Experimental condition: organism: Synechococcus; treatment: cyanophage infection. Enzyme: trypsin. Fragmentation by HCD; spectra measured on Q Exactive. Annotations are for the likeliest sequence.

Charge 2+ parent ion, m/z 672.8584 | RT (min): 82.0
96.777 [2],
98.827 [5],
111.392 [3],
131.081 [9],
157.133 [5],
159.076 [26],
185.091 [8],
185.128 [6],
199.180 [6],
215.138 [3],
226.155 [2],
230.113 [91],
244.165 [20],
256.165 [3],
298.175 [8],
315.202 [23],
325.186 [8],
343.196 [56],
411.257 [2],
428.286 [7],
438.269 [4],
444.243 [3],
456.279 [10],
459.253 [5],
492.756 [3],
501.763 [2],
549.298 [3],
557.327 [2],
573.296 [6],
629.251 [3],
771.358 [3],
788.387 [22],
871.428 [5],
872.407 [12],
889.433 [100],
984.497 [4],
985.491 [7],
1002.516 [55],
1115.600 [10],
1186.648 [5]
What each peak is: 244.17 y2 +PK, 459.25 y4 +SQ, 573.30 y5 +N, 788.39 y7 +NT, 889.43 y8 +T, 1002.52 y9 +I, 501.76 y9^2+, 1115.60 y10 +L, 1186.65 y11 +A, 159.08 b2 +SA, 230.11 b3 +A, 343.20 b4 +L, 456.28 b5 +I, 557.33 b6 +T, 226.16 y2-H2O, 771.36 y7-NH3, 871.43 y8-H2O, 872.41 y8-NH3, 985.49 y9-NH3, 492.76 y9-H2O^2+, 549.30 y10-H2O^2+, 325.19 b4-H2O, 438.27 b5-H2O, 131.08 a2, 315.20 a4, 428.29 a5, 157.13 internal AL-CO, 185.13 internal AL, 215.14 internal IT, 256.17 internal AAL
Sequence: SAALITNTNSQPK
Probability: 99%
Close rivals: nothing close
Mods: none
Molecular formula: C56H97N17O21
Theoretical neutral mass: 1343.7045 Da
Intensity explained: 92%
Backbone bonds with an ion: 8 of 12
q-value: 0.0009
Peptide ends: one end was not made by the enzyme
Order taken from the database: S1-A2, N7-T8, S10-Q11, P12-K13